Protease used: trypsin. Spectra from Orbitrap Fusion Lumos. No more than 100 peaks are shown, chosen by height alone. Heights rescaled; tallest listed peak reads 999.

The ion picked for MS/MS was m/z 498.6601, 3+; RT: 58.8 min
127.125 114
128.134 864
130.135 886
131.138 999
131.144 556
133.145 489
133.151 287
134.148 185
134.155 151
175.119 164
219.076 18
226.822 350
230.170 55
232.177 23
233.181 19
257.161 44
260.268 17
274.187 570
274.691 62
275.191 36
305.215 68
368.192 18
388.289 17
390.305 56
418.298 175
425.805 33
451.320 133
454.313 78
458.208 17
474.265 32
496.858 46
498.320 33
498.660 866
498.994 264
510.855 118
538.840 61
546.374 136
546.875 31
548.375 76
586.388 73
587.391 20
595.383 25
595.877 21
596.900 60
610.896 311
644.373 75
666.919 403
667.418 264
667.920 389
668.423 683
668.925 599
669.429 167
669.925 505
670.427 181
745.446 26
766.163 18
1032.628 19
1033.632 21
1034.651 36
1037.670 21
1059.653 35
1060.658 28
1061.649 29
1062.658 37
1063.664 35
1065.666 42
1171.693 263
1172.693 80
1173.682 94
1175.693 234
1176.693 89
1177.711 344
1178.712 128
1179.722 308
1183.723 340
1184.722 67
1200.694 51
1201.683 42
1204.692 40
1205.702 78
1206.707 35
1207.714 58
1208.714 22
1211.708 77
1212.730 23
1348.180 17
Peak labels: 175.119 y1 +R, 274.187 y2 +V, 474.265 y4 +AE, 644.373 y6 +GL, 538.840 y7++ +K[TMTpro], 418.298 b1 +[TMTpro]-L, 425.805 b2++ +K[TMTpro], 454.313 b3++ +G, 510.855 b4++ +L, 546.374 b5++ +A, 610.896 b6++ +E, 257.161 y2-NH3, 1059.653 y7-NH3, 390.305 a1, 498.660 p+++, 305.215 intact tag, 127.125 reporter, 128.134 reporter, 130.135 reporter, 131.138 reporter, 131.144 reporter, 133.145 reporter, 133.151 reporter, 134.148 reporter, 134.155 reporter, 275.191 y2 isotope, 498.994 p+++ isotope, 546.875 b5++ isotope, 1060.658 y7-NH3 isotope
Possible peptides:
- [TMTpro]-LK[TMTpro]GLAEVR (99%)
Theoretical neutral mass: 1492.9586 Da | Share of listed intensity explained: 53% | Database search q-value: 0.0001 | Stretches of unproven order: none